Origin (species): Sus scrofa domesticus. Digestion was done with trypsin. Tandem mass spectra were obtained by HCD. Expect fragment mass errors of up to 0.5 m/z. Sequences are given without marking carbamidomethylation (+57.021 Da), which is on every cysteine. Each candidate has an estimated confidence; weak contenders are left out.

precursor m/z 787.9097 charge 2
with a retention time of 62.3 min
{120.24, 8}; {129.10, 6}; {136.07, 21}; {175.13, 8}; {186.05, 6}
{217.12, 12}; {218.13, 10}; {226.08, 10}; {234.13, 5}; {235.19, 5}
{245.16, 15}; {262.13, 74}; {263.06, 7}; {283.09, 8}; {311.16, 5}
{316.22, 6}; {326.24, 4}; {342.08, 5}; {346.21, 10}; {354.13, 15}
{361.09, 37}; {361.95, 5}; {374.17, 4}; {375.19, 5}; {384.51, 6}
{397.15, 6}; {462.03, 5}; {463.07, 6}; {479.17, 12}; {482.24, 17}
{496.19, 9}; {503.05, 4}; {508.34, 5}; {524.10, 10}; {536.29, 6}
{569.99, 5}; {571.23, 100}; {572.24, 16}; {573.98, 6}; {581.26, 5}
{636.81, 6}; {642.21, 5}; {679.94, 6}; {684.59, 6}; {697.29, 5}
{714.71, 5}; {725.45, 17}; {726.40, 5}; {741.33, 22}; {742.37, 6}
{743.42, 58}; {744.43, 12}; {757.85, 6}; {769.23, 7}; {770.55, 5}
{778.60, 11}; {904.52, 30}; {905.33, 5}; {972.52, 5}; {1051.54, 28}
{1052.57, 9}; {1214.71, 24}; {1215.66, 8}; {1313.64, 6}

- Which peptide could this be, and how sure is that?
  FNVYFYGIPQGAKA
Assignment confidence: 99%

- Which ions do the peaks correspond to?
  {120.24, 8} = unassigned; {129.10, 6} = unassigned; {136.07, 21} = Imm-Y; {175.13, 8} = unassigned; {186.05, 6} = unassigned
{217.12, 12} = unassigned; {218.13, 10} = unassigned; {226.08, 10} = unassigned; {234.13, 5} = a2; {235.19, 5} = unassigned
{245.16, 15} = b2-17; {262.13, 74} = b2; {263.06, 7} = unassigned; {283.09, 8} = unassigned; {311.16, 5} = unassigned
{316.22, 6} = unassigned; {326.24, 4} = unassigned; {342.08, 5} = unassigned; {346.21, 10} = y4; {354.13, 15} = unassigned
{361.09, 37} = b3; {361.95, 5} = b3 iso1; {374.17, 4} = unassigned; {375.19, 5} = unassigned; {384.51, 6} = unassigned
{397.15, 6} = unassigned; {462.03, 5} = unassigned; {463.07, 6} = unassigned; {479.17, 12} = unassigned; {482.24, 17} = unassigned
{496.19, 9} = a4; {503.05, 4} = unassigned; {508.34, 5} = unassigned; {524.10, 10} = b4; {536.29, 6} = unassigned
{569.99, 5} = unassigned; {571.23, 100} = y6; {572.24, 16} = y6 iso1; {573.98, 6} = unassigned; {581.26, 5} = unassigned
{636.81, 6} = unassigned; {642.21, 5} = unassigned; {679.94, 6} = unassigned; {684.59, 6} = unassigned; {697.29, 5} = unassigned
{714.71, 5} = unassigned; {725.45, 17} = unassigned; {726.40, 5} = unassigned; {741.33, 22} = y8; {742.37, 6} = y8 iso1
{743.42, 58} = b13^2; {744.43, 12} = unassigned; {757.85, 6} = unassigned; {769.23, 7} = unassigned; {770.55, 5} = unassigned
{778.60, 11} = unassigned; {904.52, 30} = y9; {905.33, 5} = y9 iso1; {972.52, 5} = unassigned; {1051.54, 28} = y10
{1052.57, 9} = y10 iso1; {1214.71, 24} = y11; {1215.66, 8} = y11 iso1; {1313.64, 6} = y12